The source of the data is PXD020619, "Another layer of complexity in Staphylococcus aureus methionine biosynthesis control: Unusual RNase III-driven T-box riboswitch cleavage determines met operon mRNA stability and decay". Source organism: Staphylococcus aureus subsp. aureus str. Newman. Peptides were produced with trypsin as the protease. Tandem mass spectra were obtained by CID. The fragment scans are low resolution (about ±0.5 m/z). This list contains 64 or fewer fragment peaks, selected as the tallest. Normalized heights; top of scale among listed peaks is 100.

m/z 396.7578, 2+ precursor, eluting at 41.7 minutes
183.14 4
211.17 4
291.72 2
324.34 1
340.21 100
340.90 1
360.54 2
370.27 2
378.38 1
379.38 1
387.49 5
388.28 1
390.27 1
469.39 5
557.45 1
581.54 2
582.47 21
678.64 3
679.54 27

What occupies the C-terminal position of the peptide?
Lysine, i.e. K.

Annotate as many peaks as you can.
- 183.14: a2
- 211.17: b2
- 324.34: b3
- 340.21: y6 2+
- 370.27: y3
- 469.39: y4
- 582.47: y5
- 679.54: y6

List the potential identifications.
IPIVNTK(+8), confident, 99%

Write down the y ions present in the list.
y3, y4, y5 and y6.